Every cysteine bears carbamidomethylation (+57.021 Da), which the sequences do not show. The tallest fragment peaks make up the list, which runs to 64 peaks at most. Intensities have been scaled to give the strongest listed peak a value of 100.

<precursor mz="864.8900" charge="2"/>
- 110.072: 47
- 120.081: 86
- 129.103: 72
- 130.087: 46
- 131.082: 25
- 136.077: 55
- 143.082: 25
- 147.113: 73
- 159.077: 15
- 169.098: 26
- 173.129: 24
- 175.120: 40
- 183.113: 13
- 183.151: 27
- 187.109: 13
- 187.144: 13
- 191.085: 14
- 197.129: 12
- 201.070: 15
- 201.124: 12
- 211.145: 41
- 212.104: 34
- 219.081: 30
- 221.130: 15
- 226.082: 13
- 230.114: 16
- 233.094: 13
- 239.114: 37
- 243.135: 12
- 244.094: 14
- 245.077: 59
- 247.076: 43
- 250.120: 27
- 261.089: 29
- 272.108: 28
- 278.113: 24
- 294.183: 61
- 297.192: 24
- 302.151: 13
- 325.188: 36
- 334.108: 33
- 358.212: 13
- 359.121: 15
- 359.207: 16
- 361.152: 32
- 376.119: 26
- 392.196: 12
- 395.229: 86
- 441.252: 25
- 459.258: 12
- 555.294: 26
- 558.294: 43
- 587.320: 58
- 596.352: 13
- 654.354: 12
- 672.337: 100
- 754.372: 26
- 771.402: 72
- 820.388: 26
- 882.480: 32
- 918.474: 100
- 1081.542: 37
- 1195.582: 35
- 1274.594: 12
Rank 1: ASMDENYFVNYTFK, 0.90
Modifications: none; Formula: C79H109N17O25S; Calculated monoisotopic mass: 1727.7501 Da; Mass error: +8.9 ppm; Matched intensity: 61%; Bond coverage: 10 of 13; Species: Homo sapiens; Measured neutral mass: 1727.765 Da; Order not fixed by the main ion series: A1-S2, M3-E5
Annotated peaks:
147.113,y1
294.183,y2
395.229,y3
558.294,y4
672.337,y5
771.402,y6
918.474,y7
1081.542,y8
1195.582,y9
159.077,b2
129.103,y1-H2O
130.087,y1-NH3
754.372,y6-NH3
272.108,b3-H2O
131.082,a2
191.085,internal-SM-CO
201.070,internal-SM-H2O
219.081,internal-SM
226.082,internal-EN-H2O
244.094,internal-EN
245.077,internal-DE
247.076,internal-MD
250.120,internal-NY-CO
278.113,internal-NY
334.108,internal-SMD
359.121,internal-DEN
376.119,internal-MDE
120.081,imm. F
136.077,imm. Y

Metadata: Origin (species): Homo sapiens. The experiment used HCD for fragmentation.